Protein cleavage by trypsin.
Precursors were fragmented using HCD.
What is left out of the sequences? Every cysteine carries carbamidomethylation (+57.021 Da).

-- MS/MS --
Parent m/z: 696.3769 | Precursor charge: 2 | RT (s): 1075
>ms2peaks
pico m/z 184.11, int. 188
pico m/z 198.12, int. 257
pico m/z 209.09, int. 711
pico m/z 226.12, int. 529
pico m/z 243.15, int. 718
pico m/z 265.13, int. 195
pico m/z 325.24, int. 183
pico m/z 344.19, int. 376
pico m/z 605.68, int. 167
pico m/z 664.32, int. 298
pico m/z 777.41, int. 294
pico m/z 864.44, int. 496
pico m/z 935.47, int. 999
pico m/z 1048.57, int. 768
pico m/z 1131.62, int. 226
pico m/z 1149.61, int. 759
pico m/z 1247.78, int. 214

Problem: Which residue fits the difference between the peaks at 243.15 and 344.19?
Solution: The observed gap, 101.04, agrees with the residue mass of threonine (T), 101.05.

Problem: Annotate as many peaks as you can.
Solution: y6 (664.32) | y7 +L (777.41) | y8 +S (864.44) | y9 +A (935.47) | y10 +L (1048.57) | y11 +T (1149.61) | b2 +NK (243.15) | b3 +T (344.19) | y11-H2O (1131.62) | b2-NH3 (226.12)

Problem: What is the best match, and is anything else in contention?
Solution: NKTLASLNSTNTK
Probability correct: 99%

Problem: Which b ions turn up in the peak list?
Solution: b2 and b3.

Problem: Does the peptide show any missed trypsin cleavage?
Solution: It contains 1, located after K2.

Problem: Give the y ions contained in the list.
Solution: y6, y7, y8, y9, y10 and y11.